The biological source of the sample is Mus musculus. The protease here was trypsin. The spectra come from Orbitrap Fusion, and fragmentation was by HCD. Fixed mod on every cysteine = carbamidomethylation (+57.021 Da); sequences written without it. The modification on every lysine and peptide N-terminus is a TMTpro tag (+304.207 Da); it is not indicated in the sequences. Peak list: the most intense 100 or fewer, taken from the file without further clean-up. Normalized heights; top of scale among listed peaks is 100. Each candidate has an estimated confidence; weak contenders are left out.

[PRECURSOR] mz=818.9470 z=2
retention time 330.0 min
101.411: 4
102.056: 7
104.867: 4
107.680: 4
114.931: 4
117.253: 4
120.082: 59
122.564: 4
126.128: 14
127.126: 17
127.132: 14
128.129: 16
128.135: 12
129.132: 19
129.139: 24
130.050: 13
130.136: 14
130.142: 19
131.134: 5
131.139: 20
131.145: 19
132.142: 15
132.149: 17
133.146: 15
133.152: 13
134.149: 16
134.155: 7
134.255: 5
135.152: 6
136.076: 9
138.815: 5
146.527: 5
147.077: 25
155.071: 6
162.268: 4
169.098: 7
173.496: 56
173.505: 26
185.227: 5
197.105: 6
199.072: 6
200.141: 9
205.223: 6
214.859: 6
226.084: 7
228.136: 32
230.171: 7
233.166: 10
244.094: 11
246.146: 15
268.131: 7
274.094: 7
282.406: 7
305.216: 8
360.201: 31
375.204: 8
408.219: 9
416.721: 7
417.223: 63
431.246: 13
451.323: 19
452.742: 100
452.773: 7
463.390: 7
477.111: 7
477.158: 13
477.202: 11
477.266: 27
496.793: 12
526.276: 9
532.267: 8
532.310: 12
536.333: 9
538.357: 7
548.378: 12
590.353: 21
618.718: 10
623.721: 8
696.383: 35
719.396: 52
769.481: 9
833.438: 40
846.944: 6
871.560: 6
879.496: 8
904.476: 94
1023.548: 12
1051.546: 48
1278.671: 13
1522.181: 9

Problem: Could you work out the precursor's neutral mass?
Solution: The expression (m/z − 1.00728) × 2 evaluates to 1635.879 Da.

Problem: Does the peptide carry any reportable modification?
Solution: No reportable modification.

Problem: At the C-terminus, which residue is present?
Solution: Glutamine, Q.

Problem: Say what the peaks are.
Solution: 102.056 imm(E); 120.082 imm(F); 126.128 reporter; 127.126 reporter; 127.132 reporter; 128.129 reporter; 128.135 reporter; 129.132 reporter; 129.139 reporter; 130.136 reporter; 130.142 reporter; 131.134 reporter; 131.139 reporter; 131.145 reporter; 132.142 reporter; 132.149 reporter; 133.146 reporter; 133.152 reporter; 134.149 reporter; 134.155 reporter; 135.152 reporter; 147.077 y1; 228.136 y2-H2O; 246.146 y2; 305.216 intact tag; 375.204 internal FLN; 477.266 b2; 590.353 b3; 719.396 b4; 833.438 b5; 904.476 b6; 1023.548 a7; 1051.546 b7; 1278.671 b9

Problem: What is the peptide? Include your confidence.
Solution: GDLENAFLNLVQ
Certainty: high, 99%

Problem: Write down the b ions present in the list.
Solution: b2, b3, b4, b5, b6, b7 and b9.

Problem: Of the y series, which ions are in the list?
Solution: y1 and y2.